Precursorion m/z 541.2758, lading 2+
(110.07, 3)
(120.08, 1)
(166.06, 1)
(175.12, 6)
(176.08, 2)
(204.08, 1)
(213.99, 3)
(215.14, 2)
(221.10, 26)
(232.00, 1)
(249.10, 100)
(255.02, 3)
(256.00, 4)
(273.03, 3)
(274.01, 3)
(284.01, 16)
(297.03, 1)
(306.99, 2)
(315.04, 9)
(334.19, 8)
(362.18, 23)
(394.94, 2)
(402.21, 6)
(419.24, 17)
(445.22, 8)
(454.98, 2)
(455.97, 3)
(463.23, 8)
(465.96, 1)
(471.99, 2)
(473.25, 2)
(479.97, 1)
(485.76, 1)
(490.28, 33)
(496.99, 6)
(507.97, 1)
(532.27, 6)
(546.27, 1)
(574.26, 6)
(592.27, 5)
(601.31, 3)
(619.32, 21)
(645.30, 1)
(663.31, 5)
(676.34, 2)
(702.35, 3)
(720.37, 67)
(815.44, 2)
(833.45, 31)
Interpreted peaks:
y1	175.12
y3	419.24
y4	490.28
y5	619.32
y6	720.37
y7	833.45
y8^2	485.76
b2	249.10
b3	362.18
b4	463.23
b5	592.27
b6	663.31
y3-17	402.21
y4-17	473.25
y5-18	601.31
y6-18	702.35
y7-18	815.44
b4-18	445.22
b5-18	574.26
b6-18	645.30
a2	221.10
a3	334.19
prec-18^2	532.27
internal IT	215.14
immonium H	110.07
immonium F	120.08
Call: [-17.0265]-QHITEAPFR
Confidence in the match: near certain
Precursor mass error: +1.7 ppm; Protein match: Zinc finger protein 211 (ZNF211, Q13398); Residues: 156-164; Neutral mass: 1080.537 Da

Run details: Taxon: Homo sapiens. The protein sample was treated with trypsin for digestion. The experiment used HCD for fragmentation.